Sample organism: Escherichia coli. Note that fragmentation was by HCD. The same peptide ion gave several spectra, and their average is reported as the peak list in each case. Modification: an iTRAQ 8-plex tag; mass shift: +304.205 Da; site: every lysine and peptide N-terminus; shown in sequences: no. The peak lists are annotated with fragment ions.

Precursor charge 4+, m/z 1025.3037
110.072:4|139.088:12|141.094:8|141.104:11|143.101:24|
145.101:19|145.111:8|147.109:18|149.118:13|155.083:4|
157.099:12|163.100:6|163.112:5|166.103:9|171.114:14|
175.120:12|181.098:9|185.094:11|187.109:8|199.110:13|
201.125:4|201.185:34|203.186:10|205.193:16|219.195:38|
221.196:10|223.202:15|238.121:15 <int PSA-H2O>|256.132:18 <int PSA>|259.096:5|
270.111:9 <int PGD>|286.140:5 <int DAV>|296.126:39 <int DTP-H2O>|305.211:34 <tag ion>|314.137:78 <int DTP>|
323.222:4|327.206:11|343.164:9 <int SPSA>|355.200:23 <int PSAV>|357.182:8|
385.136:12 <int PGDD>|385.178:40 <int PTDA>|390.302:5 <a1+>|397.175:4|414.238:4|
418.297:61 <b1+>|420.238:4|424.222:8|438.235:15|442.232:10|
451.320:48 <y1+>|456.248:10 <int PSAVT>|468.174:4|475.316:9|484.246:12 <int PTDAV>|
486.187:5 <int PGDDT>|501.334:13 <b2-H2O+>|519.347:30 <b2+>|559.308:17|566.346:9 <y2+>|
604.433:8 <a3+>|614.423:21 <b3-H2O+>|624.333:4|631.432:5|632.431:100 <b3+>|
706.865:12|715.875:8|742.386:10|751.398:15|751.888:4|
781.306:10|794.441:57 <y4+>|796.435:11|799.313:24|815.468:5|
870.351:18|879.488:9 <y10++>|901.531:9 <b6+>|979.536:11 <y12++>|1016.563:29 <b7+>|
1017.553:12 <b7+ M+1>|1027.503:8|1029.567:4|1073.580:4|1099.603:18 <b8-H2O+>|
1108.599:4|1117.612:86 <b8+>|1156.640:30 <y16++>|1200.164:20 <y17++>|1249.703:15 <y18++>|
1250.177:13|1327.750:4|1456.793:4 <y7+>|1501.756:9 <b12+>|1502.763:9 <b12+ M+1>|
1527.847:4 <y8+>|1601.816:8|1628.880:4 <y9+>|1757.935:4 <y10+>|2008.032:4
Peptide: ITLPGDDTPTDAVVSPSAVTVETAETKPMDK (confident, 99%)
Calculated mass: 4097.1858 Da | Backbone bonds with an ion: 18 of 30 | Taxon: Escherichia coli